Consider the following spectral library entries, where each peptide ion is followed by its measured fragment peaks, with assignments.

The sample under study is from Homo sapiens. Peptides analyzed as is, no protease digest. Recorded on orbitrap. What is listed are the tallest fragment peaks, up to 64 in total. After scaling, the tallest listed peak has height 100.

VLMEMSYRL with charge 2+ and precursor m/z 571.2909
84.081;4
85.983;3
86.097;66 [immonium L/I]
86.489;3
87.444;3
91.155;3
94.187;3
100.113;3
104.053;16 [immonium M]
105.164;3
113.632;3
118.733;3
120.081;3
125.546;3
136.076;21 [immonium Y]
142.986;3
150.059;7
185.165;51 [a2]
187.901;3
199.182;3
200.829;3
209.140;7
209.151;15
213.160;49 [b2]
215.592;3
227.175;11
233.166;3
236.295;4
238.761;3
261.091;13 [internal ME]
292.828;3
312.605;4
402.500;3
402.545;4
420.030;4
451.266;5 [y3]
538.300;17 [y4]
550.842;4
661.213;4
669.339;28 [y5]
798.384;39 [y6]
882.439;5
929.421;100 [y7]
930.957;6
1042.506;7 [y8]
1142.610;11
Certainty: almost certain, 99%

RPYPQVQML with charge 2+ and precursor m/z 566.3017
84.045;13 [immonium Q-NH3]
84.082;3
86.097;46 [immonium L/I]
89.060;3
90.349;2
101.072;20 [immonium Q]
102.157;2
104.054;42 [immonium M]
105.510;2
110.072;4
110.312;2
119.433;2
120.081;3
129.103;10
129.691;2
130.065;2
132.102;23 [y1]
136.076;10 [immonium Y]
137.537;2
154.884;2
175.072;2
179.685;2
208.109;3
208.764;4
208.776;11
209.517;9
211.744;2
212.238;2
219.134;4
226.119;2 [internal PQ]
228.135;3 [internal QV]
240.170;2
254.162;33 [b2]
263.143;25 [y2]
270.863;2
295.143;3
307.675;2
319.703;2
321.672;6 [b5++]
371.709;2
373.190;3 [y3-H2O]
384.014;2
416.804;2
417.225;12 [b3]
438.666;2
453.210;2
453.245;2 [internal PQVQ]
501.256;2
509.806;3
528.287;4
538.348;10
642.339;52 [b5]
682.950;3
713.411;15 [a6]
741.408;50 [b6]
794.599;3
839.415;4
841.469;27 [a7]
858.631;3
869.466;100 [b7]
917.891;3
972.505;3
1130.678;18
1153.874;4
Certainty: almost certain, 99%

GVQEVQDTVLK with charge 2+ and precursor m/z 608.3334
84.045;5 [immonium E-H2O]
84.082;13 [immonium K-NH3]
86.097;14 [immonium L/I]
101.072;17 [immonium Q]
104.053;47
110.072;16
120.081;11
129.103;63 [a2]
136.076;35
147.113;5 [y1]
157.097;10 [b2]
159.092;5
159.113;4
165.055;20
169.134;20
173.093;4
173.129;4
182.082;64
197.129;17
201.106;12
208.637;12
208.650;4
229.101;21
253.119;22
258.109;5
260.198;5 [y2]
285.156;5 [b3]
292.140;5
328.169;71
367.669;10
403.205;4
407.168;27
417.204;12
460.314;4 [y4]
478.239;4
506.236;35
514.312;5
517.242;4
575.342;5 [y5]
603.289;4
635.279;53
686.376;5 [y6-NH3]
702.357;4
703.396;18 [y6]
706.315;66
734.337;14
795.183;7
802.469;25 [y7]
805.385;4
831.404;13
832.396;6
869.380;13
886.453;4
887.389;100
902.431;6
931.510;13 [y8]
962.437;57
986.457;8
1033.479;8
1041.562;42 [y9-H2O]
1043.551;5
1083.515;8
1185.002;4
1214.572;31
Certainty: almost certain, 99%

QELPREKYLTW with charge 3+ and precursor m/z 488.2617
101.072;4 [a1]
120.081;10
129.103;3
132.102;13
133.086;3
136.076;17 [immonium Y]
146.060;3
159.092;35 [immonium W]
166.086;3
169.061;3
186.088;8
187.145;3
188.071;100
195.077;3
203.104;3
205.097;46 [y1]
208.725;12
208.737;4
212.103;7
213.087;3
215.139;3
240.098;10 [b2-H2O]
241.082;3 [b2-NH3]
249.159;3
259.123;9
306.145;30 [y2]
353.181;3 [b3-H2O]
361.201;3
404.896;11
430.754;5
467.253;3
504.769;3
546.797;25 [y8++]
556.319;5
556.812;14
570.314;11 [b9-H2O++]
570.812;15 [b9-NH3++]
598.827;5
611.836;4
622.401;4
630.336;3
631.362;3
668.360;3
753.394;5 [b6]
759.468;3
787.446;10 [internal PREKYL]
791.503;11
864.456;4 [b7-NH3]
870.479;4
888.490;12
900.531;5
1009.515;19
1016.899;3
1029.560;3
1095.598;7
1130.593;4
1194.662;11
1205.663;10 [y9]
1213.658;21
1223.651;26
1240.674;26 [b10-H2O]
1353.412;4
1426.754;9
1444.758;50
Certainty: almost certain, 99%

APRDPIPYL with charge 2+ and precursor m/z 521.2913
84.082;2
86.097;45 [immonium L/I]
115.087;2
120.081;4
129.103;4
132.102;11 [y1]
136.076;32 [immonium Y]
169.097;2 [b2]
183.150;2 [internal PI-CO]
199.181;21
201.124;2
209.522;2
209.535;1
209.811;2
211.145;2 [internal PI]
219.135;9
227.176;33
233.129;33 [internal PY-CO]
249.160;5
261.124;31 [internal PY]
277.156;6 [y2-H2O]
278.139;3
295.166;81 [y2]
316.188;3
338.693;2
341.709;1
345.218;3
355.706;3
360.716;3
377.733;3
390.239;5
392.219;30 [y3]
408.250;1
440.227;4 [b4]
441.742;2
504.307;1
505.290;1
537.280;4 [b5]
579.327;3 [internal PRDPI]
584.353;1
612.347;6
622.369;69 [a6]
634.332;3
650.364;100 [b6]
683.318;1
719.421;16 [a7]
729.396;2
747.415;12 [b7]
782.456;3
795.491;3
823.488;7
860.503;1
882.485;1 [a8]
910.475;2 [b8]
Certainty: almost certain, 99%